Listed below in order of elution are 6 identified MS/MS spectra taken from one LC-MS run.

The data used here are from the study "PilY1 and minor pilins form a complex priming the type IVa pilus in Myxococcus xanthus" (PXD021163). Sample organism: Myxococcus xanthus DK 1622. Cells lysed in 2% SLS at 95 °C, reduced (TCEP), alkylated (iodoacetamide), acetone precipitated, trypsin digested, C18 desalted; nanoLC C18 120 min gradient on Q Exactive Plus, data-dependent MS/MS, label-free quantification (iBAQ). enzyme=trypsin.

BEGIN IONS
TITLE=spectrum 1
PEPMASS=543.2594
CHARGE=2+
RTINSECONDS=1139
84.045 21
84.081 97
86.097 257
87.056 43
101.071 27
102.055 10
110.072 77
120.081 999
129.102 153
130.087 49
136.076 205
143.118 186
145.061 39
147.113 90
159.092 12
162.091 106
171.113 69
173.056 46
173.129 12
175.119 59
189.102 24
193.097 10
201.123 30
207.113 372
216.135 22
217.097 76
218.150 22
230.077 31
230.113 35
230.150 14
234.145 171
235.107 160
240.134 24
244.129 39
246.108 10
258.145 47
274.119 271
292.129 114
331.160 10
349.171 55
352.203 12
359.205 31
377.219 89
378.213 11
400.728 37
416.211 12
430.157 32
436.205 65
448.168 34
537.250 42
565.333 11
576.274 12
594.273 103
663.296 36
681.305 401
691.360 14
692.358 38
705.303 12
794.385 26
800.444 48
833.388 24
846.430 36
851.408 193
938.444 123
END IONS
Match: FSGISGTSDSK (0.99)
Annotated peaks: 84.08 (K-NH3 immonium) | 86.10 (L/I immonium) | 120.08 (F immonium) | 129.10 (y1-H2O+) | 130.09 (y1-NH3+) | 143.12 (int. GI-CO) | 145.06 (int. SG) | 147.11 (y1+) | 171.11 (int. GI) | 173.13 (int. IS-CO) | 201.12 (int. IS) | 207.11 (a2+) | 216.14 (y2-H2O+) | 217.10 (b2-H2O+) | 234.15 (y2+) | 235.11 (b2+) | 240.13 (int. SGI-H2O) | 246.11 (int. SGT) | 258.15 (int. SGI) | 274.12 (b3-H2O+) | 292.13 (b3+) | 331.16 (y3-H2O+) | 349.17 (y3+) | 436.21 (y4+) | 537.25 (y5+) | 594.27 (y6+) | 663.30 (y7-H2O+) | 681.31 (y7+) | 794.39 (y8+) | 833.39 (y9-H2O+) | 851.41 (y9+) | 938.44 (y10+)

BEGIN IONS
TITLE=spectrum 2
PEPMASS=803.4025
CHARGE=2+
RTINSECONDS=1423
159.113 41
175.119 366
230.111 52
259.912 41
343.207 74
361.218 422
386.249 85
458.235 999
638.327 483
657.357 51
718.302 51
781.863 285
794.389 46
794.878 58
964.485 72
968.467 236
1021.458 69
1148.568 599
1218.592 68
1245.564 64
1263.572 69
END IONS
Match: SVRDGQPLDTYQAR (0.90)
Annotated peaks: 159.11 (a2+) | 175.12 (y1+) | 343.21 (b3+) | 458.24 (b4+) | 638.33 (y5+) | 794.39 (precursor-H2O++) | 794.88 (precursor-NH3++) | 968.47 (b9+) | 1148.57 (y10+) | 1245.56 (y11-H2O+) | 1263.57 (y11+)

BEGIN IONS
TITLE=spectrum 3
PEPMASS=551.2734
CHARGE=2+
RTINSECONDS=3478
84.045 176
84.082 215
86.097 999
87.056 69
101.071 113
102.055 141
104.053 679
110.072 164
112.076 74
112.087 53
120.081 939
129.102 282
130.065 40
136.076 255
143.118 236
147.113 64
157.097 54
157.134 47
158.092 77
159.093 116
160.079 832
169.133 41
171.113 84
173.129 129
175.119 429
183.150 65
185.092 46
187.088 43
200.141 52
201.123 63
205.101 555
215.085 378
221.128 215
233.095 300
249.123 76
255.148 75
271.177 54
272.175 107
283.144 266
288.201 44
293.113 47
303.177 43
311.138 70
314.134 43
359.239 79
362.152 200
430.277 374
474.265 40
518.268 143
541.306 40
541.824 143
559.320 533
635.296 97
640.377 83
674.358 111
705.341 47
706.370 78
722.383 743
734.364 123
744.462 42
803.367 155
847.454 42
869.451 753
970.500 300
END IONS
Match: MTFYEAALR (0.99)
Annotated peaks: 84.05 (E-H2O immonium) | 86.10 (L/I immonium) | 102.06 (E immonium) | 104.05 (M immonium) | 112.09 (R-NH3 immonium) | 120.08 (F immonium) | 136.08 (Y immonium) | 158.09 (y1-NH3+) | 175.12 (y1+) | 205.10 (a2+) | 215.09 (b2-H2O+) | 221.13 (int. TF-CO) | 233.10 (b2+) | 249.12 (int. TF) | 271.18 (y2-NH3+) | 283.14 (int. FY-CO) | 288.20 (y2+) | 293.11 (int. YE) | 311.14 (int. FY) | 359.24 (y3+) | 362.15 (b3-H2O+) | 430.28 (y4+) | 541.31 (y5-H2O+) | 559.32 (y5+) | 722.38 (y6+) | 869.45 (y7+) | 970.50 (y8+)

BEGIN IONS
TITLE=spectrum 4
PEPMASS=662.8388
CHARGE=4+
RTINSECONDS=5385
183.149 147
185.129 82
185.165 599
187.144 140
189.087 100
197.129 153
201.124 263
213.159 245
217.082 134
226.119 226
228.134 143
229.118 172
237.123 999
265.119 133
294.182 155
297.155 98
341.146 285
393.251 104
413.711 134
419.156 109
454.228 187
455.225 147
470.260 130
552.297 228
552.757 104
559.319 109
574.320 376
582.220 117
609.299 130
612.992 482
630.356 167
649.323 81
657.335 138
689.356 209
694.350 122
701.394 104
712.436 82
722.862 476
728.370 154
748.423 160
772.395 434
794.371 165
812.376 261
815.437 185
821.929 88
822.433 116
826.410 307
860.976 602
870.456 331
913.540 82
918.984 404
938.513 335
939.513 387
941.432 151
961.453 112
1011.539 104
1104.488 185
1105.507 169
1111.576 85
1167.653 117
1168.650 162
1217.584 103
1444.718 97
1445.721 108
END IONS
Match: LVSEYGYPPVVGGLLYDHHFVMR (0.99)
Annotated peaks: 185.17 (a2+) | 189.09 (int. SE-CO) | 197.13 (int. PV) | 213.16 (b2+) | 217.08 (int. SE) | 228.13 (int. GGL) | 294.18 (int. PPV) | 393.25 (int. PPVV) | 413.71 (y6++) | 552.30 (y4+) | 552.76 (y8++) | 609.30 (y9++) | 612.99 (y16+++) | 649.32 (b6+) | 689.36 (y5+) | 694.35 (y11++) | 722.86 (y12++) | 772.40 (y13++) | 794.37 (b7-H2O+) | 812.38 (b7+) | 821.93 (y14++) | 822.43 (y14++ isotope) | 826.41 (y6+) | 870.46 (y15++) | 918.98 (y16++) | 941.43 (y7+) | 1217.58 (y9+) | 1444.72 (y12+) | 1445.72 (y12+ isotope)
Looks chimeric with: TYPQDLVTKPIAFFTSR (3+), giving 265.12 (b2+) | 657.34 (y5+) | 728.37 (y6+) | 938.51 (y8+) | 1167.65 (y10+)

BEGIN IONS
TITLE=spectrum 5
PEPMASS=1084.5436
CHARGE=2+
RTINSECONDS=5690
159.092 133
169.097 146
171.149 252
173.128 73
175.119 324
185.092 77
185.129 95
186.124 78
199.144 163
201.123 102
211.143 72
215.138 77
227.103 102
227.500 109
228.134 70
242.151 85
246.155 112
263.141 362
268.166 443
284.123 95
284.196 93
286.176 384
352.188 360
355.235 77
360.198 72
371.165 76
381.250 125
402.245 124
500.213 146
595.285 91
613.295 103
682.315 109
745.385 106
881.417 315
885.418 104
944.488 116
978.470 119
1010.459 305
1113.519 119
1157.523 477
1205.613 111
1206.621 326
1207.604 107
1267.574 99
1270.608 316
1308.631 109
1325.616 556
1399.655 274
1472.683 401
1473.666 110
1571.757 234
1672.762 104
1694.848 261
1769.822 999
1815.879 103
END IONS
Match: VVSLPSWELFEAQSQEYR (0.90)
Annotated peaks: 159.09 (W immonium) | 171.15 (a2+) | 173.13 (int. SL-CO) | 175.12 (y1+) | 185.09 (int. PS) | 199.14 (b2+) | 201.12 (int. SL) | 211.14 (int. LP) | 268.17 (b3-H2O+) | 286.18 (b3+) | 381.25 (b4-H2O+) | 500.21 (int. PSWE) | 595.29 (y4+) | 613.30 (int. PSWEL) | 682.32 (y5+) | 881.42 (y7+) | 885.42 (y14++) | 1010.46 (y8+) | 1157.52 (y9+) | 1270.61 (y10+) | 1399.66 (y11+) | 1672.76 (y13+) | 1769.82 (y14+)

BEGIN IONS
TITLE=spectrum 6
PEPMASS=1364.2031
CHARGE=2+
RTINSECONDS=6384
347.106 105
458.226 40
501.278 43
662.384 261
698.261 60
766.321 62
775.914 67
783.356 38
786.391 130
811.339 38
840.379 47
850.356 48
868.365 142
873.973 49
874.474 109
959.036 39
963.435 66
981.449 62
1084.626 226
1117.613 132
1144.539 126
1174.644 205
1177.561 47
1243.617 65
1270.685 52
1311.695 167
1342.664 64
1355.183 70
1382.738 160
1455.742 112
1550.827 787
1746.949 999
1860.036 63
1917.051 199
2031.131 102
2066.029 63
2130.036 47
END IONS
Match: C(cam)GEFGFLGLPVPAAHGGLGLDTLTTAR (0.90)
Annotated peaks: 347.11 (b3+) | 662.38 (y6+) | 698.26 (b6+) | 775.91 (y16++) | 811.34 (b7+) | 850.36 (b8-H2O+) | 868.37 (b8+) | 873.97 (y18++) | 959.04 (y20++) | 963.44 (b9-H2O+) | 981.45 (b9+) | 1117.61 (y11+) | 1174.64 (y12+) | 1177.56 (b11+) | 1311.70 (y13+) | 1355.18 (precursor-H2O++) | 1382.74 (y14+) | 1550.83 (y16+) | 1746.95 (y18+) | 1860.04 (y19+) | 1917.05 (y20+) | 2066.03 (b21+)